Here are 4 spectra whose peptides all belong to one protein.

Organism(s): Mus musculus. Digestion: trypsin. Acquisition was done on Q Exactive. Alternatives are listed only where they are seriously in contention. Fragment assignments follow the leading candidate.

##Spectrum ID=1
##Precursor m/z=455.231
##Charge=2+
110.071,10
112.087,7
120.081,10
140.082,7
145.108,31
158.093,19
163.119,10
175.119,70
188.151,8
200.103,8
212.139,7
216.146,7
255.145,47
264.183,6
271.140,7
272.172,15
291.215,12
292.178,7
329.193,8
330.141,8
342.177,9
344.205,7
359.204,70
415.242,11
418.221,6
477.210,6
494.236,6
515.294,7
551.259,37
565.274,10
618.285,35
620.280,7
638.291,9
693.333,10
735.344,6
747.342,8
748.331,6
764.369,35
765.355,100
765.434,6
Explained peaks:
  175.119 y1
  359.204 y3
  255.145 y2-NH3
  551.259 b4
  618.285 y6
  145.108 intact tag
  158.093 y1-NH3
  272.172 y2
  120.081 imm F
  342.177 y3-NH3
  638.291 b5
  112.087 imm R-NH3
  292.178 b1
  620.280 b5-H2O
  418.221 b3-H2O
  735.344 b6
  264.183 a1
Ranked matches:
1) [iTRAQ4plex]-FGSDSPR [98%]

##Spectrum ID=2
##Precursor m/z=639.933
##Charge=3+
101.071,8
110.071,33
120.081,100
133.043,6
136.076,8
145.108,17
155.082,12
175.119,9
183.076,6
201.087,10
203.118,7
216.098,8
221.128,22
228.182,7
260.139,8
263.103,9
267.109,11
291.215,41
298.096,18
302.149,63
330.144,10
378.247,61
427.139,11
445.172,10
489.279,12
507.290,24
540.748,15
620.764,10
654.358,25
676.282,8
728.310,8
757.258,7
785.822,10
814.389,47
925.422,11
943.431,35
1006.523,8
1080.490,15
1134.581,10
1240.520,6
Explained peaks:
  120.081 imm F
  378.247 y2
  814.389 y5
  291.215 y1
  943.431 y6
  110.071 imm H
  654.358 y4
  507.290 y3
  298.096 internal-C[Carbamidomethyl]H
  145.108 intact tag
  540.748 y7 2+
  1080.490 y7
  489.279 y3-H2O
  427.139 internal-C[Carbamidomethyl]HE
  267.109 internal-HE
  925.422 y6-H2O
  445.172 b4-H2O
  785.822 y11 2+
  201.087 b2
  620.764 y8 2+
  330.144 b3-H2O
  263.103 internal-FD
  728.310 y10 2+
  216.098 internal-SQ
  676.282 y9-NH3 2+
  101.071 imm Q
  133.043 imm C(cam)
  183.076 b2-H2O
  1240.520 y8
Ranked matches:
1) [Acetyl]-GTFDSQC[Carbamidomethyl]HEC[Carbamidomethyl]FESK[iTRAQ4plex] [99%]

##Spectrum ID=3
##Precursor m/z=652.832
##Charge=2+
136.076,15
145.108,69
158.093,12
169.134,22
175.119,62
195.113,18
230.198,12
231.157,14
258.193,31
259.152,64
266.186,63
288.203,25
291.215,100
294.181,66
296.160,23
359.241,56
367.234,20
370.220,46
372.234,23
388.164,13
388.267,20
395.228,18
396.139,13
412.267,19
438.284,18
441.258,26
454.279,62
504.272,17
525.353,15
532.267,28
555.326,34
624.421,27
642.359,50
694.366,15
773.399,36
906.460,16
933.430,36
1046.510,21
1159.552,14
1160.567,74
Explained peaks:
  291.215 y1
  145.108 intact tag
  259.152 b1
  454.279 y2
  642.359 y4
  933.430 y6
  773.399 y5
  555.326 y3
  532.267 b3
  372.234 b2
  1046.510 y7
  504.272 a3
  136.076 imm Y
  231.157 a1
Ranked matches:
1) [iTRAQ4plex]-NLC[Carbamidomethyl]MSTYK[iTRAQ4plex] [99%]

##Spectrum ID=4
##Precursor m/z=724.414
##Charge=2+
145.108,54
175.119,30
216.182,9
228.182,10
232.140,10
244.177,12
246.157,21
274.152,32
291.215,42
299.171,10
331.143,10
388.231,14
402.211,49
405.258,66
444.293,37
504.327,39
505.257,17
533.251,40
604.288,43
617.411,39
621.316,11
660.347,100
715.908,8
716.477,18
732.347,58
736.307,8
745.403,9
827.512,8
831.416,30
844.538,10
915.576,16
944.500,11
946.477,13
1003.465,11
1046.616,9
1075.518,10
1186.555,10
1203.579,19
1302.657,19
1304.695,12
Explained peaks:
  405.258 y2
  732.347 b5
  145.108 intact tag
  402.211 b2
  604.288 b4
  291.215 y1
  533.251 b3
  617.411 y4
  504.327 y3
  274.152 b1
  831.416 b6
  246.157 a1
  716.477 y5
  505.257 a3
  915.576 y7
  388.231 y2-NH3
  944.500 b7
  844.538 y6
  331.143 internal-QMA
  299.171 internal-AQV
  1046.616 y8
  827.512 y6-NH3
Ranked matches:
1) [iTRAQ4plex]-EQMAQVLVNK[iTRAQ4plex] [99%]

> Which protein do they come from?
Cilia- and flagella-associated protein 95 (Cfap95, Q9CQC3).

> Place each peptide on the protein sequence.
GTFDSQCHECFESK (2-15), NLCMSTYK (72-79), FGSDSPR (81-87), EQMAQVLVNK (94-103).

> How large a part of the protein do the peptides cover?
The peptides include 39 of the 228 residues of the protein (17%).